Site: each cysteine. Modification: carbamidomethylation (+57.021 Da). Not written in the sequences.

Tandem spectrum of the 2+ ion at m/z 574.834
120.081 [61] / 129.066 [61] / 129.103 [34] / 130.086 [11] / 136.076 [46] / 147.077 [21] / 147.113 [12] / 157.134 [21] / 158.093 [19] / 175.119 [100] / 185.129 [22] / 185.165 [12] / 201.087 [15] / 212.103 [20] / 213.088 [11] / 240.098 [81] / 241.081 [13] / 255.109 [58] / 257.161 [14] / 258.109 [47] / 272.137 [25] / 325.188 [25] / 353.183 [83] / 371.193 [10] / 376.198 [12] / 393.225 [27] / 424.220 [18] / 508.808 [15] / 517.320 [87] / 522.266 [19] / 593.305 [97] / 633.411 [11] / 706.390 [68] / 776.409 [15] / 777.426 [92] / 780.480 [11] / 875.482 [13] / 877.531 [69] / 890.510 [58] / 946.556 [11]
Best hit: DRPFLFVVR [0.99]
Mods: none
Elemental formula: C55H85N15O12
Calculated monoisotopic mass: 1147.6502 Da
Intensity explained: 34%
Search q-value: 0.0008
Species: Homo sapiens
Stretches of unproven order: L5-F6
Marked peaks:
120.08: imm F
158.09: y1-NH3
175.12: y1
255.11: b2-NH3
257.16: y2-NH3
272.14: b2
508.81: y8-NH3²⁺
517.32: y8²⁺
633.41: y5
776.41: b6
780.48: y6
875.48: b7
877.53: y7

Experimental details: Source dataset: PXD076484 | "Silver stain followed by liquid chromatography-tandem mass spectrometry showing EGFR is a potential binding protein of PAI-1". Species sampled: Homo sapiens. Conditions of this sample: strain: Panc-1; material: pancreatic ductal adenocarcinoma cells; treatment: pull-down with bait Flag-PAI-1; extract: anti-Flag immunoprecipitate. Digestion was done with trypsin. Note that the data were acquired on Q Exactive Plus with HCD fragmentation.